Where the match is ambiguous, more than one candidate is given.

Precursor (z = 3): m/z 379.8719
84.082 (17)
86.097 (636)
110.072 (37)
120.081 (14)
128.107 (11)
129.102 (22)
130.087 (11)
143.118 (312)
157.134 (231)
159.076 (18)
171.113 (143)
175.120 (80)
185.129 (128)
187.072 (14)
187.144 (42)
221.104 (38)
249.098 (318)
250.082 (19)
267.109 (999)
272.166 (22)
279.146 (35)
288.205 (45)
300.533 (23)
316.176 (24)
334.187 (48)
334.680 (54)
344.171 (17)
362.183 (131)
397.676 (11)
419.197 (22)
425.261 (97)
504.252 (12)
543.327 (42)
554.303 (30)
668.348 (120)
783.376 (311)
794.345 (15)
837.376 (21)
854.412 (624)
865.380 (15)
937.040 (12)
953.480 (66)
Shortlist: {"LAVADNEHLR": "high, 99%"}
Formula: C48H80N16O16; Theoretical neutral mass: 1136.5938 Da; Mass error: +0.0 ppm; Intensity explained: 88%; Cleavages seen: 8 of 9; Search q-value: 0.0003; Observed mass: 1136.594 Da
Ion assignments:
m/z 86.097: imm. L/I
m/z 110.072: imm. H
m/z 143.118: internal AV-CO
m/z 157.134: a2
m/z 159.076: internal AD-CO
m/z 171.113: internal AV
m/z 175.120: y1
m/z 185.129: b2
m/z 187.072: internal AD
m/z 249.098: internal EH-H2O
m/z 267.109: internal EH
m/z 288.205: y2
m/z 334.680: y5^2+
m/z 419.197: y7-NH3^2+
m/z 425.261: y3
m/z 504.252: y9-NH3^2+
m/z 554.303: y4
m/z 668.348: y5
m/z 783.376: y6
m/z 837.376: y7-NH3
m/z 854.412: y7
m/z 953.480: y8

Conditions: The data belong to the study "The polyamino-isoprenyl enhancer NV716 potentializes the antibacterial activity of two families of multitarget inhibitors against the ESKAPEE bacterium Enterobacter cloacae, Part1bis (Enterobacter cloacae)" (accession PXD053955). Sample species: Enterobacter cloacae. Recorded for this sample: strain: ATCC 23355; material: cell lysate; extract: streptavidin enrichment of click-labelled proteins. Digestion of the proteins employed trypsin. Spectrometer: Q Exactive Plus. The software merged each recognised isotope cluster into one peak at charge 1.